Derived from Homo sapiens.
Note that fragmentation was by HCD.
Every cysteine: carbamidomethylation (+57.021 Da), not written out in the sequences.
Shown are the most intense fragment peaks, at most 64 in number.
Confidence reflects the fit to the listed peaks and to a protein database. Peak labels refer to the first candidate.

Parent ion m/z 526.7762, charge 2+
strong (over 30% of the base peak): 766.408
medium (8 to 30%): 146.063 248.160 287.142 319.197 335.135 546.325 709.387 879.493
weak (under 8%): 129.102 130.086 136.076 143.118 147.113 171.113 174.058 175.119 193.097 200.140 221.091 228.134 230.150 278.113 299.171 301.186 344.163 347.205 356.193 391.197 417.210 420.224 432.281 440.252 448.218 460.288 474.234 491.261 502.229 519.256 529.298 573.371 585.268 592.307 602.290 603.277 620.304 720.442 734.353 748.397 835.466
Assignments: y1-H2O at 129.102, y1-NH3 at 130.086, immonium Y at 136.076, internal-IG-CO at 143.118, a1 at 146.063, y1 at 147.113, internal-IG at 171.113, b1 at 174.058, internal-GY-CO at 193.097, internal-NL-CO at 200.140, internal-GY at 221.091, internal-NL at 228.134, y2-H2O at 230.150, y2 at 248.160, internal-YN at 278.113, b2 at 287.142, internal-NLA at 299.171, y3-H2O at 301.186, y3 at 319.197, internal-GYN at 335.135, b3 at 344.163, internal-YNL at 391.197, y4 at 432.281, y8²⁺ at 440.252, internal-IGYN at 448.218, y5-NH3 at 529.298, y5 at 546.325, y6 at 709.387, b6 at 734.353, y7-H2O at 748.397, y7 at 766.408, y8 at 879.493
Call: [+42.0106]-MIGYNLATK (very high)
PTMs: acetylation on the N-terminus; Molecular formula: C47H77N11O14S; Monoisotopic mass: 1051.5372 Da; Intensity explained: 87%; Protein: Succinate--CoA ligase [GDP-forming] subunit beta, mitochondrial (SUCLG2, Q96I99); Position in protein: 120-128; Order not shown by the fragments: none